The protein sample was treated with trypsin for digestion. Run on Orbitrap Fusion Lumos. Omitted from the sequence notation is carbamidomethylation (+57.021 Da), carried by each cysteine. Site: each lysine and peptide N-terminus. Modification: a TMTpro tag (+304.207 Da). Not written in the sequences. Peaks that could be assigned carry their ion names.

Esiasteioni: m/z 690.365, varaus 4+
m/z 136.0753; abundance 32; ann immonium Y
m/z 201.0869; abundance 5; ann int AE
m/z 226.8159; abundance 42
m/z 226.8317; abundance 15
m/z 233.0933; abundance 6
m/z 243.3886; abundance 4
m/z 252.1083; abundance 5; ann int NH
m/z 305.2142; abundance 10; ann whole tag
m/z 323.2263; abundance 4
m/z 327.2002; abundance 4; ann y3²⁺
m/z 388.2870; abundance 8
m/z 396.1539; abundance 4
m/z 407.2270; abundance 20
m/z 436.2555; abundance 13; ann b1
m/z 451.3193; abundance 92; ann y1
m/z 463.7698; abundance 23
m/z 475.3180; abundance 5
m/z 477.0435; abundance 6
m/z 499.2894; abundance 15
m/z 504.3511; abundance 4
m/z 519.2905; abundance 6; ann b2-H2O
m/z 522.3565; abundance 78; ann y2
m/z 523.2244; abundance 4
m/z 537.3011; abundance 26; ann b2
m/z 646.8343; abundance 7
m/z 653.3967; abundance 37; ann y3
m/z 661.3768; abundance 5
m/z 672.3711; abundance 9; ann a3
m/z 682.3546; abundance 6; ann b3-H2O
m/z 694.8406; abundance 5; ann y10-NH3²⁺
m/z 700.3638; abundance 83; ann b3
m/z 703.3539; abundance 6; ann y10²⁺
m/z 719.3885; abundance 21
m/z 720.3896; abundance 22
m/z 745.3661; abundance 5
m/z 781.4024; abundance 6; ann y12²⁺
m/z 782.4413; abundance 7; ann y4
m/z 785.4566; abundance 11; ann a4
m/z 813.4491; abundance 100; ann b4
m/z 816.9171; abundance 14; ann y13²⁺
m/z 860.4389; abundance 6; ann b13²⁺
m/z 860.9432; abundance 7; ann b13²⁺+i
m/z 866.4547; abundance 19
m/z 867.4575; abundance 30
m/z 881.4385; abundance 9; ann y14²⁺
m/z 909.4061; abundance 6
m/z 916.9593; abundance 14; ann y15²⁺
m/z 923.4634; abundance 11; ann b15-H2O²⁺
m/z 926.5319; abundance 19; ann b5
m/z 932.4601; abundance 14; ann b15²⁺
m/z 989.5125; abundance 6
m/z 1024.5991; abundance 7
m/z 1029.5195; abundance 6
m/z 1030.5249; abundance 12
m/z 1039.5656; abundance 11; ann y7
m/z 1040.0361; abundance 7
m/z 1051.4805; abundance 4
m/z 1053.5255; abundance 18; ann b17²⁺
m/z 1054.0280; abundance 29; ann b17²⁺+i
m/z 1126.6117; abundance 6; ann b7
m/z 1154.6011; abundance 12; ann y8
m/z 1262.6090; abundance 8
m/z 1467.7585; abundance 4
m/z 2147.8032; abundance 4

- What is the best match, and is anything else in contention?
  MTYIIAEAGVNHN(deam)GSLEMAK, 98%